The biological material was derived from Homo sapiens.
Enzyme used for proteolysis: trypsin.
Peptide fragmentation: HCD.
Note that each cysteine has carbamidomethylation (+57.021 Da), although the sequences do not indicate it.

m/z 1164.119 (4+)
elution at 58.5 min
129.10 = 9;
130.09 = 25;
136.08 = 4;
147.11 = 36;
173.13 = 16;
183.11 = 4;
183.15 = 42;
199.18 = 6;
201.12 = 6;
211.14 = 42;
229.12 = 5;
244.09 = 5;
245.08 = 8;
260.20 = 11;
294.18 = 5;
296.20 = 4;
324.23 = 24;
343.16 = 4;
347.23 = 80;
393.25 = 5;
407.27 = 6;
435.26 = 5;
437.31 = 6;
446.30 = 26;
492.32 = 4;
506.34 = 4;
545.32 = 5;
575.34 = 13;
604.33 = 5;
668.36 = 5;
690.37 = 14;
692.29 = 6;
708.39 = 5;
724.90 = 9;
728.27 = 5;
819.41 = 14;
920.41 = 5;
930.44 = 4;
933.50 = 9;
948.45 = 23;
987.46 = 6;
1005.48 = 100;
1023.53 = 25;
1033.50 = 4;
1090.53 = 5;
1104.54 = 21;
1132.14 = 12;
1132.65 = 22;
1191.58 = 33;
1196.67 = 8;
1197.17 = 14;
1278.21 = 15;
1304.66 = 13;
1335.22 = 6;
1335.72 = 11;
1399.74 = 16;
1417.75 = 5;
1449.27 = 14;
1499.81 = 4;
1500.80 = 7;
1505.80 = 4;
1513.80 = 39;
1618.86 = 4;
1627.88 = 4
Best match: RQFIYSLDLAQLFIWVLREYNEVEPIILSVGEEDEVSIK
Confidence in the match: firm, 99%
Chemical formula: C216H334N50O64; Protein match: GDP-L-fucose synthase (GFUS, Q13630); Neutral mass: 4652.447 Da; Order taken from the database: R1-I4, S6-D8, L9-A10, F13-R18, P25-I26
Peak identities:
129.10	y1-H2O
130.09	y1-NH3
136.08	imm. Y
147.11	y1
173.13	internal SL-CO
183.11	internal SL-H2O
183.15	internal PI-CO
201.12	internal SL
211.14	internal PI
229.12	internal LD
244.09	internal NE
245.08	internal ED
260.20	y2
324.23	internal PII
343.16	internal NEV
347.23	y3
437.31	internal PIIL
446.30	y4
545.32	b4
575.34	y5
604.33	b10 2+
668.36	b11 2+
690.37	y6
708.39	b5
724.90	b12 2+
819.41	y7
930.44	y8-H2O
933.50	b22 3+
948.45	y8
987.46	y9-H2O
1005.48	y9
1023.53	b8
1104.54	y10
1132.14	b18 2+
1132.65	b18 2+ isotope
1191.58	y11
1196.67	b19 2+
1197.17	b19 2+ isotope
1278.21	b20 2+
1304.66	y12
1335.22	b21 2+
1335.72	b11
1399.74	b22 2+
1417.75	y13
1449.27	b23 2+
1513.80	b24 2+
1618.86	b26 2+
1627.88	y15